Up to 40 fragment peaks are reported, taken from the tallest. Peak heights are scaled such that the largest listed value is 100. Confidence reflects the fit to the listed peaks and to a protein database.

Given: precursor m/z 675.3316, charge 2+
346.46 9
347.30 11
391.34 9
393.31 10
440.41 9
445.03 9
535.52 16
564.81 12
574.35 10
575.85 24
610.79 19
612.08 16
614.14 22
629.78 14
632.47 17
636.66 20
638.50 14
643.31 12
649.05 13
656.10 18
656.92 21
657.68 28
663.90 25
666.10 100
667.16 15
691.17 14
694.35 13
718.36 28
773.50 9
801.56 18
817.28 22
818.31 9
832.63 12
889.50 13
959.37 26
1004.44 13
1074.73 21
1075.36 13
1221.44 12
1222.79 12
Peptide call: KFDAAVAEGDQAK
Estimated confidence: fairly confident, 90%
Modifications: none; Backbone bonds with an ion: 8 of 12; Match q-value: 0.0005; From protein: Small ribosomal subunit protein bS20 (rpsT, A0A4P9CCE3); Protein positions: 34-46; Organism: Eubacterium maltosivorans
Assignments:
- y3, 346.46
- b3, 391.34
- b6, 632.47
- parent-H2O++, 666.10
- y7, 718.36
- y8, 817.28
- y8 iso1, 818.31
- b8, 832.63
- b9, 889.50
- y10, 959.37
- b10, 1004.44
- y11, 1074.73
- y12, 1221.44

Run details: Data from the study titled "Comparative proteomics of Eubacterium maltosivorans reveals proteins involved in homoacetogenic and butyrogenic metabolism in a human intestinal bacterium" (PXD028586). The sample was taken from Eubacterium maltosivorans. Conditions of this sample: material: cells; time: late exponential phase. Proteins were subjected to digestion with trypsin. Fragmentation: CID; instrument: LTQ Orbitrap. Fragment masses are of low resolution, good to about 0.5 m/z.